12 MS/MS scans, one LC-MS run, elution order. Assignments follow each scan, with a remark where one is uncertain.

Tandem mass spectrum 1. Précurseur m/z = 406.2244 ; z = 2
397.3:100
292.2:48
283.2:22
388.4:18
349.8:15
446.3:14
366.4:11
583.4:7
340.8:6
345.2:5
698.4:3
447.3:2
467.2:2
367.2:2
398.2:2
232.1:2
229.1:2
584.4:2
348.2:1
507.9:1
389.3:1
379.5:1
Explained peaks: y4+ 446.3 | y5+ 583.4 | y5++ 292.2 | b2+ 229.1 | y5-H2O++ 283.2 | b3-H2O+ 348.2 | precursor-H2O++ 397.3 | y4+ isotope 447.3 | y5+ isotope 584.4
Top candidate: DIHLTGR (tentative, 50%)

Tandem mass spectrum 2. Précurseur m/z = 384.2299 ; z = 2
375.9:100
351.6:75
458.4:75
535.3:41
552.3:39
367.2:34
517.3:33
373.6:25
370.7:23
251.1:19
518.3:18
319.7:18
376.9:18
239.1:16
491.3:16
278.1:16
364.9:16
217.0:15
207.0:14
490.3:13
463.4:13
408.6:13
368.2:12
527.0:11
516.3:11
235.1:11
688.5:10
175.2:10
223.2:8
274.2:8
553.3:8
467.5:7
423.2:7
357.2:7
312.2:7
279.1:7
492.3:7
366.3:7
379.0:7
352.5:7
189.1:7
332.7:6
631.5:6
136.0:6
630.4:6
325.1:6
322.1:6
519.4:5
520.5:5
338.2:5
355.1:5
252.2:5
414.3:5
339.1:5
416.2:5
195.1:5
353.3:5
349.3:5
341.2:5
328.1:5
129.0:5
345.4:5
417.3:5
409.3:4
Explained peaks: none made
Top candidate: no peptide assigned

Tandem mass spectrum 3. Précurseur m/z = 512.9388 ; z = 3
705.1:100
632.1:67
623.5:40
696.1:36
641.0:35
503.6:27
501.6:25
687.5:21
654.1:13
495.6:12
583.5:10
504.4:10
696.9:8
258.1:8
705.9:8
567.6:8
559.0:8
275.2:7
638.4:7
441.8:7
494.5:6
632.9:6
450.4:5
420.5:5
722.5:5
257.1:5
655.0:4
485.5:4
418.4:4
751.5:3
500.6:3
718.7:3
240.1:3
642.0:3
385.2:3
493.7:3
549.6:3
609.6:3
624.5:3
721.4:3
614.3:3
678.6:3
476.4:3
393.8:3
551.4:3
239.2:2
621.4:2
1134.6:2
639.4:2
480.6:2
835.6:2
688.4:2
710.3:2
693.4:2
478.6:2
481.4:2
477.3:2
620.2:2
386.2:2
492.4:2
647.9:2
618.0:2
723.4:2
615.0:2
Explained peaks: none made
Top candidate: no peptide assigned

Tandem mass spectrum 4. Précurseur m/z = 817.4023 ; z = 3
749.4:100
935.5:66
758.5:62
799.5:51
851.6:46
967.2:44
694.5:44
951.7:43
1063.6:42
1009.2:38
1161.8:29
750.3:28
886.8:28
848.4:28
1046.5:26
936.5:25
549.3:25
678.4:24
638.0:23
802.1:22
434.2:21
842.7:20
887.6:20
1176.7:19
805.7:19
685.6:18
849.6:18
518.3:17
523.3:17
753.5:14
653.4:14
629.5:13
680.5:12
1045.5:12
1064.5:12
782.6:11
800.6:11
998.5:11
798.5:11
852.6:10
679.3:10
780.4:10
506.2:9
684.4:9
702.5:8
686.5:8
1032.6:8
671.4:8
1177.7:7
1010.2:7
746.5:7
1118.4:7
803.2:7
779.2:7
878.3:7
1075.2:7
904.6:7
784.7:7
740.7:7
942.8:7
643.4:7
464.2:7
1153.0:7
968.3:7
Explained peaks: none made
Top candidate: no reliable match

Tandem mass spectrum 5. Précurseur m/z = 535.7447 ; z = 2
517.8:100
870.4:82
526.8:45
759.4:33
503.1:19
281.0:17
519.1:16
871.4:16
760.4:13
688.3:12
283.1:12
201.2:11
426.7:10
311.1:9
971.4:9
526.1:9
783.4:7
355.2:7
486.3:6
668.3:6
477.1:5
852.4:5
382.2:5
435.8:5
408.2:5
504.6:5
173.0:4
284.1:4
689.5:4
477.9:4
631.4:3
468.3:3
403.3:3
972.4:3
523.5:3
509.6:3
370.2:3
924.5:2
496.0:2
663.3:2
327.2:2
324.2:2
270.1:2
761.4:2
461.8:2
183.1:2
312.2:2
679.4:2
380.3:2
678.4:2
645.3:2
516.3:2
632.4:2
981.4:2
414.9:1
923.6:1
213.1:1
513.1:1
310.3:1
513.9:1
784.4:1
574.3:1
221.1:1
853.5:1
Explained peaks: y4+ 408.2 | y6+ 668.3 | y7+ 783.4 | y8+ 870.4 | y8++ 435.8 | y9+ 971.4 | y9++ 486.3 | b2+ 201.2 | b4+ 403.3 | b6+ 663.3 | b9+ 924.5 | y8-H2O+ 852.4 | y8-H2O++ 426.7 | b8-H2O+ 759.4 | precursor-H2O++ 526.8 | b8-H2O+ isotope 760.4 | y7+ isotope 784.4 | y8-H2O+ isotope 853.5 | y8+ isotope 871.4 | y9+ isotope 972.4
Top candidate: VTSDMEGGFK (good, 90%)
Precursor error: -0.2 ppm

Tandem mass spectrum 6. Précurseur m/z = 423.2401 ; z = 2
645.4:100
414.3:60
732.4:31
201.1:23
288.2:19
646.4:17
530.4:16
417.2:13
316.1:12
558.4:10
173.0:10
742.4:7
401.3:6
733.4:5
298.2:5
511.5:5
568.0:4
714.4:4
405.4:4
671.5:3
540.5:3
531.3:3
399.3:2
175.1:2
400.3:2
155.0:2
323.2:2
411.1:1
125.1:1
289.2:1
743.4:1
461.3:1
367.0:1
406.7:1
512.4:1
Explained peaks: y1+ 175.1 | y2+ 288.2 | y3+ 417.2 | y5+ 645.4 | y6+ 732.4 | b2+ 201.1 | b5+ 558.4 | b6+ 671.5 | y3-H2O+ 399.3 | y6-H2O+ 714.4 | b5-H2O+ 540.5 | a2+ 173.0 | a4+ 401.3 | a5+ 530.4 | precursor-H2O++ 414.3 | y5+ isotope 646.4 | y6+ isotope 733.4
Top candidate: ISVEEIR (fair, 75%)

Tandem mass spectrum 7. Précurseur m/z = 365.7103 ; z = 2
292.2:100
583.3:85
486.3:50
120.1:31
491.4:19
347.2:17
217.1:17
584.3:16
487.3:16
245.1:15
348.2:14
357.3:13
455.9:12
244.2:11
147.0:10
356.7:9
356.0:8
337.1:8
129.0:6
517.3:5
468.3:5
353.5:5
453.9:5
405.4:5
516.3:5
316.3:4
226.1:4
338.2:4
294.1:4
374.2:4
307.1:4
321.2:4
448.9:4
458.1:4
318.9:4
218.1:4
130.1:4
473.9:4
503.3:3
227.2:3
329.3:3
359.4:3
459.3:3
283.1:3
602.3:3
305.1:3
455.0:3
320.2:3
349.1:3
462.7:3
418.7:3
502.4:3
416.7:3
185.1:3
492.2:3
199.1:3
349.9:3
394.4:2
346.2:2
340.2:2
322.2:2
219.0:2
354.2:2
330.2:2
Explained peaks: none made
Top candidate: no confident match

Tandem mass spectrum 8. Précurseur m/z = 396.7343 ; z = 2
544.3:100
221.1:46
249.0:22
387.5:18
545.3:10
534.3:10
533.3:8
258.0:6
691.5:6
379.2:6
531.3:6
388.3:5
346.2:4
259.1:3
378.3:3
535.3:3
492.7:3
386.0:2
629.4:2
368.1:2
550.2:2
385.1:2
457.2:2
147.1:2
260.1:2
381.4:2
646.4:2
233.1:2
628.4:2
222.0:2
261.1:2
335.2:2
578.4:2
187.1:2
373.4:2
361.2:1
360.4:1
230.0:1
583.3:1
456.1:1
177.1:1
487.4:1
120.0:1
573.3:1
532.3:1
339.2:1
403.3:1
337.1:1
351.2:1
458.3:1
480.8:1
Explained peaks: y1+ 147.1 | y2+ 260.1 | y5+ 544.3 | y6+ 691.5 | y6++ 346.2 | b2+ 249.0 | b5+ 533.3 | b6-NH3+ 629.4 | a2+ 221.1 | precursor-H2O++ 387.5 | y5+ isotope 545.3
Top candidate: TFGNILK (good, 95%)
Precursor error: -0.1 ppm

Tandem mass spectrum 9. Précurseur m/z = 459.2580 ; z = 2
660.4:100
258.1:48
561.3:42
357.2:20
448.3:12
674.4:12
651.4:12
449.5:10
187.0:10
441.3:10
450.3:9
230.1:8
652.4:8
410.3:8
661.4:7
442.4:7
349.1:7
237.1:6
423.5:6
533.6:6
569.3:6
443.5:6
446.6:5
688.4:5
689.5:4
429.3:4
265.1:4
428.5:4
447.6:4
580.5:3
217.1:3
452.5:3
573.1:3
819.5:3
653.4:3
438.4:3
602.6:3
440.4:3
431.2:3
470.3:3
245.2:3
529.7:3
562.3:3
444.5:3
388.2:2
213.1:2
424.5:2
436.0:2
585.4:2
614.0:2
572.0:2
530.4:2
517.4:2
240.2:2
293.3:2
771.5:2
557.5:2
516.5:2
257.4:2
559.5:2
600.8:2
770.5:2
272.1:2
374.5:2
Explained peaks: y3+ 349.1 | y4+ 448.3 | y5+ 561.3 | y6+ 660.4 | b2+ 258.1 | b3+ 357.2 | b4+ 470.3 | b5+ 569.3 | b7+ 771.5 | y2-NH3+ 245.2 | y4-NH3+ 431.2 | b2-H2O+ 240.2 | a2+ 230.1 | y5+ isotope 562.3 | y6+ isotope 661.4
Top candidate: AWVIVSDK (good, 95%)
Precursor error: -0.4 ppm

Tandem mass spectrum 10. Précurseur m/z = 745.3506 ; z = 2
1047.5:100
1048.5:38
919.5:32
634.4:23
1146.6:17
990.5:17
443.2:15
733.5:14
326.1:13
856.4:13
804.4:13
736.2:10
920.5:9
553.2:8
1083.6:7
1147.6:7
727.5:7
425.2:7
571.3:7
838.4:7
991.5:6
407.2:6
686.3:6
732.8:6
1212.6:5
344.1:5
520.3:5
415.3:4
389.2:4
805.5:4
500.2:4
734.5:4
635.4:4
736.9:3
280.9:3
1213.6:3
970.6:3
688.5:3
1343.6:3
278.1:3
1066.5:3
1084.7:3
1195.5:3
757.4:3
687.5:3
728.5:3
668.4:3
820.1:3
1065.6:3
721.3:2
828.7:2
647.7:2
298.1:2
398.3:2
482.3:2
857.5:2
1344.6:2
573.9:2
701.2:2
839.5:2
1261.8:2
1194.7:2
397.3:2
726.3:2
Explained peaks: none made
Top candidate: no reliable match

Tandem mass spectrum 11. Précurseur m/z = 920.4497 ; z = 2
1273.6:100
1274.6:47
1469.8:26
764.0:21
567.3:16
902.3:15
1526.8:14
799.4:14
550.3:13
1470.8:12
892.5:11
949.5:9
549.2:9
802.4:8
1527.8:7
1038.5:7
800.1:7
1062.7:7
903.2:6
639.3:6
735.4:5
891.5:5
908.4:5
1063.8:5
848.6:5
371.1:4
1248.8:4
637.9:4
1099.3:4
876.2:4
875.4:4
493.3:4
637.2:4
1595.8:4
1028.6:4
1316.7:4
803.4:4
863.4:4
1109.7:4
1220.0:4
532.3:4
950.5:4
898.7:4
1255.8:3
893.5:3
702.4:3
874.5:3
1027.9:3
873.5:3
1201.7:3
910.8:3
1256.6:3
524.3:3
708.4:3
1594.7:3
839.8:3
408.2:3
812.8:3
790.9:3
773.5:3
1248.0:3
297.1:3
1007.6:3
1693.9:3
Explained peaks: none made
Top candidate: no confident match

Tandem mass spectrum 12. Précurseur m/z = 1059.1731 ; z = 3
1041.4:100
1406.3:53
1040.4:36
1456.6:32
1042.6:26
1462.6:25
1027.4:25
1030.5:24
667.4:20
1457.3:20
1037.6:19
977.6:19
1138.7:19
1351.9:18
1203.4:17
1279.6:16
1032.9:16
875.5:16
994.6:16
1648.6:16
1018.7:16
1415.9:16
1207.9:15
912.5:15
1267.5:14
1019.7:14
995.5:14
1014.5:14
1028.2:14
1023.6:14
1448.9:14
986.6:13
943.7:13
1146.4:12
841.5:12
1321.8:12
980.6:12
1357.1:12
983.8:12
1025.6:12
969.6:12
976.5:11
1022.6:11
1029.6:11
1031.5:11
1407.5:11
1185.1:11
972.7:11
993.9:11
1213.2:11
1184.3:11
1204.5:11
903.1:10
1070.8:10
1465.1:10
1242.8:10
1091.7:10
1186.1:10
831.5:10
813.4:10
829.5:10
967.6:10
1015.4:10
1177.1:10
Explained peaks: none made
Top candidate: unknown

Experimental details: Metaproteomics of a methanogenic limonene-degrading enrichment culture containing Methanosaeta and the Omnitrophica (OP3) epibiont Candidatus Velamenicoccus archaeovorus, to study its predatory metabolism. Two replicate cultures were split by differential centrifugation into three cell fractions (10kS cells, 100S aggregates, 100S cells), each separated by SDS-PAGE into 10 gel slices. Conditions of this sample: run type: fraction series; organism: Methanosaeta and Candidatus Velamenicoccus archaeovorus (enrichment culture); material: cells; medium: methanogenic medium with limonene as carbon source; extract: 10 000 S pellet (10kS cells); fraction: gel slice 04. The protein sample was treated with trypsin for digestion. MS2 spectra: CID, acquired on LTQ Orbitrap Velos. Fragment masses are of low resolution, good to about 0.5 m/z.